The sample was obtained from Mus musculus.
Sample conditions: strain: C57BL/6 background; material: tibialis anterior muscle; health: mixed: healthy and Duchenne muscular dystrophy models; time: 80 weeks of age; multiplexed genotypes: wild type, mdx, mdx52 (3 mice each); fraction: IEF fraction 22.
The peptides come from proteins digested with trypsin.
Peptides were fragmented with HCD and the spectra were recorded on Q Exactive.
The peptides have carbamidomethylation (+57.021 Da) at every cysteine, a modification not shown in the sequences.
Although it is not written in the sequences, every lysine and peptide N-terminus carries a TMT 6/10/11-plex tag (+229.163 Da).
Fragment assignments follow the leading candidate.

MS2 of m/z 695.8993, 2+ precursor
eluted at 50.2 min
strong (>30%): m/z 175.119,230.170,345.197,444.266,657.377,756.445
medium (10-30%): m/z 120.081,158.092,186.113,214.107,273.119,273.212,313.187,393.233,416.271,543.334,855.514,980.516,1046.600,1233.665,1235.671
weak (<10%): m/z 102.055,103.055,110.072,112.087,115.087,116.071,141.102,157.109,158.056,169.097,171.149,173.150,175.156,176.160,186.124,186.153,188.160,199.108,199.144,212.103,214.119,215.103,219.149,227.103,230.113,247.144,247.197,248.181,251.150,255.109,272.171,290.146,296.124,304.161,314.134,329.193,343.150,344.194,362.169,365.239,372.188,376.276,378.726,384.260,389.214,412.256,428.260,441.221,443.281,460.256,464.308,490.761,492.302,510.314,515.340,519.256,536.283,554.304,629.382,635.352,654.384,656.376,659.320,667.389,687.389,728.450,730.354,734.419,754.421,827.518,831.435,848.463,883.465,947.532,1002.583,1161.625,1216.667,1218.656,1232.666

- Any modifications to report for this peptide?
  No, nothing to report.

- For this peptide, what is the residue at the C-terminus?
  Arginine, written R.

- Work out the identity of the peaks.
  112.087 imm(R-NH3), 120.081 imm(F), 157.109 y1-H2O, 158.092 y1-NH3, 171.149 int VV-CO, 175.119 y1, 186.124 int VN-CO, 199.144 int VV, 214.119 int VN, 215.103 int VD, 219.149 int VF-CO, 230.170 intact tag, 247.144 int VF, 273.119 y2-NH3, 290.146 y2, 313.187 int VVN, 345.197 b1, 362.169 int FVD, 372.188 y3-NH3, 389.214 y3, 412.256 int VVNV, 416.271 a2, 444.266 b2, 460.256 int NVVF, 515.340 a3, 519.256 y4-NH3, 536.283 y4, 543.334 b3, 629.382 a4, 635.352 y5, 657.377 b4, 687.389 prec-NH3(2+), 728.450 a5, 734.419 y6, 756.445 b5, 827.518 a6, 831.435 y7-NH3, 848.463 y7, 855.514 b6, 947.532 y8, 1002.583 b7, 1046.600 y9, 1216.667 b9

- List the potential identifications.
  DVVNVVFVDR
Reliability: 0.99

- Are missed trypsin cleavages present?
  Count: 0.